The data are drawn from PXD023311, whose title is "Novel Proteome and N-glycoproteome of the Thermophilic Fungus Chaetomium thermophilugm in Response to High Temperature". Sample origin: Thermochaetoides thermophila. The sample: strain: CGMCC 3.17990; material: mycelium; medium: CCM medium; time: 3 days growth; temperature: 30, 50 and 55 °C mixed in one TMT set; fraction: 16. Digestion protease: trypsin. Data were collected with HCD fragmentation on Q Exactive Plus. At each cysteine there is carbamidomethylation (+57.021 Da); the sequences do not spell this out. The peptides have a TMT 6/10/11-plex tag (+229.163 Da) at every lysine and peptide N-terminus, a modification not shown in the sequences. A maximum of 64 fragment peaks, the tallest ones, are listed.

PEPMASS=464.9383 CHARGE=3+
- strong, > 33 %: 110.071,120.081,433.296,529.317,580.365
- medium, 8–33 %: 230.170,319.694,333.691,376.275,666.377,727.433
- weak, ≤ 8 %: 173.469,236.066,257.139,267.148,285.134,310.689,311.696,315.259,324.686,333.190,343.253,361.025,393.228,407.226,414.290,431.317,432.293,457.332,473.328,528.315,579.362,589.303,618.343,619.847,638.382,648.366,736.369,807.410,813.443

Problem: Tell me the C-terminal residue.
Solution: K, that is, lysine.

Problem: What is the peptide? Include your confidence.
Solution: LADHFFGK (prob. 99%)

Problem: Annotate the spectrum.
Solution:
529.32  b3
580.37  y3
433.30  y2
110.07  imm. H
120.08  imm. F
333.69  b4^2
666.38  b4
727.43  y4
230.17  tag ion
376.28  y1
638.38  a4
414.29  b2
648.37  b4-H2O
343.25  b1
407.23  b5^2
324.69  b4-H2O^2
315.26  a1
813.44  b5
257.14  HF-CO internal
285.13  HF internal